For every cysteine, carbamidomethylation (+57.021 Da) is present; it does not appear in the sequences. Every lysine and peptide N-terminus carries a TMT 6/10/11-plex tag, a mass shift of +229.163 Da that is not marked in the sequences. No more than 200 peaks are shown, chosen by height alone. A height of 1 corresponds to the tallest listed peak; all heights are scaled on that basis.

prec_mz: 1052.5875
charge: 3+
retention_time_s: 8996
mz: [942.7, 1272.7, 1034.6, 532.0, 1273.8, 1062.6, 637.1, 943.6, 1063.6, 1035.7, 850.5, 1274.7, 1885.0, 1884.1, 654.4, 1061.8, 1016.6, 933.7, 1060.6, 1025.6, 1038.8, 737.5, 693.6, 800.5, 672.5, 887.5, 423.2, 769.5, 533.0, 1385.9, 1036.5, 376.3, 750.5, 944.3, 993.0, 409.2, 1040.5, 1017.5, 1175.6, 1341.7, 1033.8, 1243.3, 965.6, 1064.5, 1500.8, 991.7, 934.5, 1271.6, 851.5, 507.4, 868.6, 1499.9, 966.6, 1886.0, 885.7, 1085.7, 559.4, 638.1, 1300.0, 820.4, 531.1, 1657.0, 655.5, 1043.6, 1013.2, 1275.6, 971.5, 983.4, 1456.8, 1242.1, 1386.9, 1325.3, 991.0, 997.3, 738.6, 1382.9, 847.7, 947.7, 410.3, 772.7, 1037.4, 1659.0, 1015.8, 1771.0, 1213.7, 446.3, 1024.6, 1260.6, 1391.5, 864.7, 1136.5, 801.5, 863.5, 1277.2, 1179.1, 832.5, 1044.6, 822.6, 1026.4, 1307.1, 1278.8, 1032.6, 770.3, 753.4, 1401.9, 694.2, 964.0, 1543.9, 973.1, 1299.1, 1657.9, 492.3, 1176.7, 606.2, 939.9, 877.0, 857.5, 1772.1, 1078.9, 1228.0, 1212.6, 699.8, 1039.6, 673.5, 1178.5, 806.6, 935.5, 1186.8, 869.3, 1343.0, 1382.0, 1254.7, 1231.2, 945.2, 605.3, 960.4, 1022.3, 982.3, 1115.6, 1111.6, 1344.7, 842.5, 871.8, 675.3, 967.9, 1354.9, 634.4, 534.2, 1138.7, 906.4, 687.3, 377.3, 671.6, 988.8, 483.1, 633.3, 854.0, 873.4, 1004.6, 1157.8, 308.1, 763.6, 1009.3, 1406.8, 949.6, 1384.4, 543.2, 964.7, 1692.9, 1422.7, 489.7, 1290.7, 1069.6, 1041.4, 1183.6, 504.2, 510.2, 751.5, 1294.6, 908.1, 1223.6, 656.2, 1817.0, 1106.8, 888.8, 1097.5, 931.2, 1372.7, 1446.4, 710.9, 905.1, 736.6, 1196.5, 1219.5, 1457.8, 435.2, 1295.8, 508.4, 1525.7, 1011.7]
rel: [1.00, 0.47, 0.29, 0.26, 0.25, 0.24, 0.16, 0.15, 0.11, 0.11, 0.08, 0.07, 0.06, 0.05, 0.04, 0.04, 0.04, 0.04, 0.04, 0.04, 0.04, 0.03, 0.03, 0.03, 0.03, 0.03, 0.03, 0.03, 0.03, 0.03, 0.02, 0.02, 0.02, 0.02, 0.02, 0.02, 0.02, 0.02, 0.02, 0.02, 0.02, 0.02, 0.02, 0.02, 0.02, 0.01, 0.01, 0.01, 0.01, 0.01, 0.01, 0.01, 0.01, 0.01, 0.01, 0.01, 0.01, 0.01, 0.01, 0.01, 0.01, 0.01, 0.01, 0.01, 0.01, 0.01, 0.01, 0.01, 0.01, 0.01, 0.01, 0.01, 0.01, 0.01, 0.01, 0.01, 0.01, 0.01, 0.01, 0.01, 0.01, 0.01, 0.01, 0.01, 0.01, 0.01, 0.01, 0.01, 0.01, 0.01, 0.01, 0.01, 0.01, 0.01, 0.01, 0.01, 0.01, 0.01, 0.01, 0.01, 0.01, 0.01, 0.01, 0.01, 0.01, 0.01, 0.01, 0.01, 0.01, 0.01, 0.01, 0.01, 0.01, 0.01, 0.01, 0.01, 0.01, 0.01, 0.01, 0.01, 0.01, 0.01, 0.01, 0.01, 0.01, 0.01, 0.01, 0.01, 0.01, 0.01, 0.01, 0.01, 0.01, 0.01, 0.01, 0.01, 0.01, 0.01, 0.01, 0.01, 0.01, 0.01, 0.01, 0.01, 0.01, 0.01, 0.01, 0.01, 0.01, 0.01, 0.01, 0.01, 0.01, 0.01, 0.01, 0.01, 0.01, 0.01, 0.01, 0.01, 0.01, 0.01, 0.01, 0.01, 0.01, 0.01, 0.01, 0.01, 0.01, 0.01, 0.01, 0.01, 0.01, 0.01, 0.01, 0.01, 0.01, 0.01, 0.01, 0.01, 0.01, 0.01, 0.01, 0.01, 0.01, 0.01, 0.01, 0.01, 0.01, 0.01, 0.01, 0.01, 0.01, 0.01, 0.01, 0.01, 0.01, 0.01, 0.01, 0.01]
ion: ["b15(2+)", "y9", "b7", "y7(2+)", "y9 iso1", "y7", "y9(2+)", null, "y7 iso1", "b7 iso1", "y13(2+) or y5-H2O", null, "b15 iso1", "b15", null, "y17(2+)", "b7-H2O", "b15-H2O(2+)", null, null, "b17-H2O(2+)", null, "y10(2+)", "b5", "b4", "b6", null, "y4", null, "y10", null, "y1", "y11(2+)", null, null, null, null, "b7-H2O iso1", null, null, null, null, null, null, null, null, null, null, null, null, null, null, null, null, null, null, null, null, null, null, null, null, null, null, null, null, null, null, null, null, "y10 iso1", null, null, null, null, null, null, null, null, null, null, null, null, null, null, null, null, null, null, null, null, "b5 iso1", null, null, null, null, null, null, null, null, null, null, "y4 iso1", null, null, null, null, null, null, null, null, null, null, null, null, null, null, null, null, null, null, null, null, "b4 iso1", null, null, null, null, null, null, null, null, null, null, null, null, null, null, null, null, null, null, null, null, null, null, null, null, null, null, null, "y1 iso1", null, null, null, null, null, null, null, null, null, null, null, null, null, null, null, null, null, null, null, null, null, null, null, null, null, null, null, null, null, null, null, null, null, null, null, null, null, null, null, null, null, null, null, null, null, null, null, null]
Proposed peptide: SEIIQSFPPLDSLNLPLPPVDFMK
Assignment confidence: very strong, 99%
Alternatives: none
Modified residues: only the fixed ones
Elemental formula: C142[13C]8H237N29[15N]2O40S
Calculated monoisotopic mass: 3154.7394 Da
Bond coverage: 10 of 23
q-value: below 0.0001
Organism: Homo sapiens
Precursor neutral mass: 3154.741 Da

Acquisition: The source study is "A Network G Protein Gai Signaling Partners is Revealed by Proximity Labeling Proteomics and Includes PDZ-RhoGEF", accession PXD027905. In terms of species, the sample is from Homo sapiens. The protease used was trypsin. MS/MS on Orbitrap Fusion, fragmentation by CID. Fragments were measured at unit resolution, so match them within 0.5 m/z.